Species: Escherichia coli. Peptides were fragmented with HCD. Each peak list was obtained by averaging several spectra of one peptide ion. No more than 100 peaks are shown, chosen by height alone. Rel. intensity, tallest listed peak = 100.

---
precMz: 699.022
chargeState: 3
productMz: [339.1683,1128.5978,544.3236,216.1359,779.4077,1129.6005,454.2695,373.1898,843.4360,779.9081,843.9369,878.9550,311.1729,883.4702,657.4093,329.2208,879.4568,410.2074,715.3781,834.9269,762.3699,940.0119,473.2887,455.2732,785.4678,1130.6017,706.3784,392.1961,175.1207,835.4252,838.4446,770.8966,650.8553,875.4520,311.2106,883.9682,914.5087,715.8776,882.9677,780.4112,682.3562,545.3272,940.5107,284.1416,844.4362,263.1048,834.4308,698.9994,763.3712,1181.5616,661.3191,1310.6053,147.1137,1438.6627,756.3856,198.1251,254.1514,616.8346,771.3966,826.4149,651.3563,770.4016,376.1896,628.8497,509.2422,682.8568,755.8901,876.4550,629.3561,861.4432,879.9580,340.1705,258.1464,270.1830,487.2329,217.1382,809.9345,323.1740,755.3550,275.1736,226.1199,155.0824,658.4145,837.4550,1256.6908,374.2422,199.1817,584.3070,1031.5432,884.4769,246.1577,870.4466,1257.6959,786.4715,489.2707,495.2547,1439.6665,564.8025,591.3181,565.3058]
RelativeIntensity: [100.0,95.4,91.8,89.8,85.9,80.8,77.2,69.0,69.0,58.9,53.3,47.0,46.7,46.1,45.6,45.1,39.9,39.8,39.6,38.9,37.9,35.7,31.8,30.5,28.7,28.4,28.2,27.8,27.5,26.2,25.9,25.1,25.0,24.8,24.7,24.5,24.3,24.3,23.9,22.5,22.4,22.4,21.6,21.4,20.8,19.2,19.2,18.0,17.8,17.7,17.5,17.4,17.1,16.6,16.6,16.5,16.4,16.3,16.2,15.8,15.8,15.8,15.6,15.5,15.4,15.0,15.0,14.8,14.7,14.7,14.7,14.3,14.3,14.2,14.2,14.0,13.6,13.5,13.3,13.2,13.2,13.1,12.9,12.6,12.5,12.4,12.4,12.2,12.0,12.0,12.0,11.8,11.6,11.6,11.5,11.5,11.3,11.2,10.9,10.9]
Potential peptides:
* Q[Gln->pyro-Glu]NLAQQERTEEQLANIAR: high, 99%
Modifications: cyclisation to pyroglutamate on Q1
Formula: C86H143N29O32
Monoisotopic mass: 2094.0454 Da
Intensity explained: 49%
Cleavages seen: 12 of 17
Species: Escherichia coli
Order not fixed by the main ion series: Q1-L3, R8-E10, N15-I16
Marked peaks:
mz,ion
175.1207,y1
246.1577,y2
311.1729,a3
339.1683,b3
340.1705,b3 iso1
392.1961,b4-H2O
410.2074,b4
455.2732,y4-H2O
473.2887,y4
544.3236,y5
545.3272,y5 iso1
650.8553,y11^2+
651.3563,y11^2+ iso1
657.4093,y6
658.4145,y6 iso1
706.3784,y12-H2O^2+
715.3781,y12^2+
715.8776,y12^2+ iso1
770.4016,y13-H2O^2+
770.8966,y13-NH3^2+
771.3966,y13-NH3^2+ iso1
779.4077,y13^2+
779.9081,y13^2+ iso1
780.4112,y13^2+ iso2
785.4678,y7
786.4715,y7 iso1
834.4308,y14-H2O^2+
834.9269,y14-NH3^2+
835.4252,y14-NH3^2+ iso1
843.4360,y14^2+
843.9369,y14^2+ iso1
844.4362,y14^2+ iso2
870.4466,y15-NH3^2+
878.9550,y15^2+
879.4568,y15^2+ iso1
879.9580,y15^2+ iso2
914.5087,y8
1181.5616,b10
1310.6053,b11
1438.6627,b12
1439.6665,b12 iso1